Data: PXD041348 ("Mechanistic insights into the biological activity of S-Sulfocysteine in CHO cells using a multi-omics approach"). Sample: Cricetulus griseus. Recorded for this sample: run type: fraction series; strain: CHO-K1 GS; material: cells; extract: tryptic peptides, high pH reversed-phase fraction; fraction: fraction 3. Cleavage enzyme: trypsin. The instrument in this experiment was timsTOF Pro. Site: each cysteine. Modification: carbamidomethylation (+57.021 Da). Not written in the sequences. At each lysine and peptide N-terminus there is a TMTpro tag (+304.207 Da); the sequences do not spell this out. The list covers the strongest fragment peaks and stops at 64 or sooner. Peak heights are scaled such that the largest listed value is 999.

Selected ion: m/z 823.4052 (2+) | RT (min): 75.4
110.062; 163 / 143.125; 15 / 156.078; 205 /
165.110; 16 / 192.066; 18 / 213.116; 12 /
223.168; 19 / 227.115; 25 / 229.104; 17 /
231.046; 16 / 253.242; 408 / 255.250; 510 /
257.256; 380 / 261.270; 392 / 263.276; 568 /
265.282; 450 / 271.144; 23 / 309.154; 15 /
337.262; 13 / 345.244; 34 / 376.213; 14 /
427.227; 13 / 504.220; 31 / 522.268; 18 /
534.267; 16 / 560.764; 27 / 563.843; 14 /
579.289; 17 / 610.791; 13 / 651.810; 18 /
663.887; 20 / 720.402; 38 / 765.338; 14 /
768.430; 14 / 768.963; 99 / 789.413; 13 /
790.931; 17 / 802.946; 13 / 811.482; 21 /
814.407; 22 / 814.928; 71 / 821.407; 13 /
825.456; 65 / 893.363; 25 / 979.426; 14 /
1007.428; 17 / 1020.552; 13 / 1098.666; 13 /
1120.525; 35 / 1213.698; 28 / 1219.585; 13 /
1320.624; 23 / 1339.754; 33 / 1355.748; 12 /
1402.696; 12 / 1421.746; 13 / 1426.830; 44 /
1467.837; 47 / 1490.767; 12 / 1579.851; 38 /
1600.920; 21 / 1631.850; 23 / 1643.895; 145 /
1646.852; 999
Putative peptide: CGGPGCGGLVTVAH
Certainty: 0.85
Formula: C62[13C]7H113N19[15N]2O21S2; Calculated monoisotopic mass: 1644.8037 Da; Precursor error: -4.8 ppm; Bonds covered: 8 of 13; Neutral mass: 1644.796 Da; Specificity: one end was not made by the enzyme; Order not fixed by the main ion series: C1-G2, P4-G8
Annotated peaks:
* 156.078 = y1
* 227.115 = y2
* 427.227 = y4
* 522.268 = b2
* 534.267 = y11²⁺
* 579.289 = b3
* 814.407 = p-H2O²⁺
* 1007.428 = b8
* 1120.525 = b9
* 1219.585 = b10
* 1320.624 = b11
* 1490.767 = b13